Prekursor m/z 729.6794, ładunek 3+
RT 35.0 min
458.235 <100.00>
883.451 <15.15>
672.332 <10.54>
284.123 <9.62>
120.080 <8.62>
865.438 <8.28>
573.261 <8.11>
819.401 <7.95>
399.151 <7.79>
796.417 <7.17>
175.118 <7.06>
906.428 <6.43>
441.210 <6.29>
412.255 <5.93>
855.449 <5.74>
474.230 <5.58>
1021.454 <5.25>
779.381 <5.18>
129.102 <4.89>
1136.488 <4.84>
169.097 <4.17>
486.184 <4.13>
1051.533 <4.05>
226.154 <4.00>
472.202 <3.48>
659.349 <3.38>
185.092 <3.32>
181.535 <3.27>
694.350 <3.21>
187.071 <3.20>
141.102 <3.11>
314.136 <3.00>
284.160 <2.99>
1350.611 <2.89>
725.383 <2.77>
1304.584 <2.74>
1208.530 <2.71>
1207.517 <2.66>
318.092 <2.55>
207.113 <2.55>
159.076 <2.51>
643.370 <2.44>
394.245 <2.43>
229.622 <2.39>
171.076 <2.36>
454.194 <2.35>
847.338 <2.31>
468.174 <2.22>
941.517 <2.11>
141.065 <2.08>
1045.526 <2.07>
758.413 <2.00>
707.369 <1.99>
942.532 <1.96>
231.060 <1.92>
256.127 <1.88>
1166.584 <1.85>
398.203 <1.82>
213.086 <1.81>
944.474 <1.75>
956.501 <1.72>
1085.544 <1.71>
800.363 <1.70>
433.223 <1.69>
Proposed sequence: KPSVPDTASPADDSFVDPGER - confident
Mods: none
Chemical formula: C93H143N25O36
Matched intensity: 84%
Backbone bonds with an ion: 14 of 20
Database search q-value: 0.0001
Protein match: SH2/SH3 adapter protein Nck1 (Nck1, Q99M51)
Position in protein: 83-103
Taxon: Mus musculus
Neutral mass: 2186.016 Da
Stretches of unproven order: K1-P2, S3-V4, P5-T7, P18-E20
Fragment annotation: 120.080 imm. F, 141.065 internal AS-H2O, 141.102 internal PA-CO, 159.076 internal AS, 169.097 internal PA, 175.118 y1, 185.092 internal PS, 187.071 internal AD, 213.086 internal PD, 226.154 b2, 229.622 y4(2+), 231.060 internal DD, 256.127 internal ASP, 284.123 internal PAD, 284.160 internal PSV, 314.136 internal PDT, 318.092 internal DDS, 394.245 b4-H2O, 399.151 internal PADD, 412.255 b4, 433.223 b9-H2O(2+), 441.210 y4-NH3, 458.235 y4, 472.202 internal PDTAS, 486.184 internal PADDS, 573.261 y5, 672.332 y6, 707.369 b7-H2O, 725.383 b7, 779.381 b8-NH3, 796.417 b8, 819.401 y7, 865.438 b9-H2O, 883.451 b9, 906.428 y8, 1021.454 y9, 1051.533 b11, 1136.488 y10, 1166.584 b12, 1207.517 y11, 1208.530 y11 M+1, 1304.584 y12, 1350.611 b14-H2O

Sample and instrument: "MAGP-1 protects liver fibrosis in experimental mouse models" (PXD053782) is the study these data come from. Organism of origin: Mus musculus. The sample: material: liver extracellular matrix scaffold; genotype: wild type (Mfap2+/+ littermate); treatment: carbon tetrachloride (CCl4) injection; time: 8 weeks of CCl4; extract: decellularized insoluble matrix, in-solution digest. Proteins were cut into peptides with trypsin. The measurements used LTQ Orbitrap Elite as the mass spectrometer and HCD for fragmentation.